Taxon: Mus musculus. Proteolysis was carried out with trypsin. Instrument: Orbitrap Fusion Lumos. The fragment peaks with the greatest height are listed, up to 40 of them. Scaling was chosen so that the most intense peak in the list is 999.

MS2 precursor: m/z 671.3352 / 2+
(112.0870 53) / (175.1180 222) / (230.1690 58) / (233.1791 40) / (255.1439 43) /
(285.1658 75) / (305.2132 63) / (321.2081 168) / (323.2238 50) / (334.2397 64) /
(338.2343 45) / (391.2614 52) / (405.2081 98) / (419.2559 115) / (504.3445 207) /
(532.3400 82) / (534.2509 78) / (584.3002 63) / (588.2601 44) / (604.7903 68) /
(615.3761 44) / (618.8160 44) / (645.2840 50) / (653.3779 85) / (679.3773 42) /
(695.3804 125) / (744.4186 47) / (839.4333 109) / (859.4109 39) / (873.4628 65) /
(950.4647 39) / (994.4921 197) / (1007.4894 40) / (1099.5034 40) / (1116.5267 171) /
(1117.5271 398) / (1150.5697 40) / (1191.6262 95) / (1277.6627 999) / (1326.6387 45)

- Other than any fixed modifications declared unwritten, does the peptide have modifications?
  Yes, the peptide bears a TMTpro tag on the N-terminus and oxidation on M3.

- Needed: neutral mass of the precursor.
  Multiplying (m/z − 1.00728) by 2 gives a neutral mass of 1340.656 Da.

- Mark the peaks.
  R-NH3 immonium 112.09
y1 175.12
intact tag 305.21
a1 391.26
y3 405.21
b1 419.26
a2 504.34
b2 532.34
y4 534.25
b3-CH4SO 615.38
y5-H2O 645.28
b3 679.38
b4-CH4SO 744.42
y7-CH4SO 859.41
b5-CH4SO 873.46

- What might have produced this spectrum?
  {"[TMTpro]-NIM[Oxidation]EETER": "99%"}

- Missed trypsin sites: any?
  No, none.